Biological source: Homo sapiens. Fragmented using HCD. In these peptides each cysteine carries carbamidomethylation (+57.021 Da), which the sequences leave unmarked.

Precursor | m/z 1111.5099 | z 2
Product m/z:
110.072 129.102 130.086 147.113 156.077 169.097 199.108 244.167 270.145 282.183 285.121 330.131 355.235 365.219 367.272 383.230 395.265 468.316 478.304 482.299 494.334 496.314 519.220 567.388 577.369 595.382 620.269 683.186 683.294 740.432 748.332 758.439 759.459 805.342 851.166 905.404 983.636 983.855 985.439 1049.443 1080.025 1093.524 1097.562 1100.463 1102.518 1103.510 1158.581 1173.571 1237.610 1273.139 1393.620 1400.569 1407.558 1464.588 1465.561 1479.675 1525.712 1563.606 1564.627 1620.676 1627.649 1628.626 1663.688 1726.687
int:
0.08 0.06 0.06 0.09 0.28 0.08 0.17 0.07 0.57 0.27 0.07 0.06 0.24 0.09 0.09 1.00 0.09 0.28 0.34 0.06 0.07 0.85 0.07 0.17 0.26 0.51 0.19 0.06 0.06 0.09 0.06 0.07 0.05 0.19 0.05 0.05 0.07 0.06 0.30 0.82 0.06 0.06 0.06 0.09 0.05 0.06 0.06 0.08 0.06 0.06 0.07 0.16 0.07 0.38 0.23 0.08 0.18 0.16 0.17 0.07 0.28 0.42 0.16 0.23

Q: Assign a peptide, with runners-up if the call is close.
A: TPALIVYGDQDPM(+15.99)GQTSFEH (99%)

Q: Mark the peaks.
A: b4 (383.23), b5 (496.31), y9 (1049.44), b3 (270.15), b6 (595.38), y13 (1464.59), b5-H2O (478.30), y9-CH4SO (985.44), y1 (156.08), y14 (1627.65), a5 (468.32), internal PAL (282.18), b6-H2O (577.37), a4 (355.24), y15 (1726.69), y5 (620.27), y7 (805.34), a6 (567.39), b2 (199.11), y13-CH4SO (1400.57), b7-H2O (740.43), b4-H2O (365.22), internal PALI (395.27), y10-CH4SO (1100.46), internal PA (169.10), H immonium (110.07), b11 (1173.57), internal PALIV (494.33), y2 (285.12), y4 (519.22), b7 (758.44), y12 (1407.56), y6 (748.33), precursor-H2O^2+ (1102.52)

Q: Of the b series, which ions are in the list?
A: b2, b3, b4, b5, b6, b7 and b11.

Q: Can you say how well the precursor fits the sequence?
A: We calculate m/z 1111.5072, so the error is +2.5 ppm.

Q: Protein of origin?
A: Putative protein-lysine deacylase ABHD14B (ABHD14B, Q96IU4), residues 152 to 171.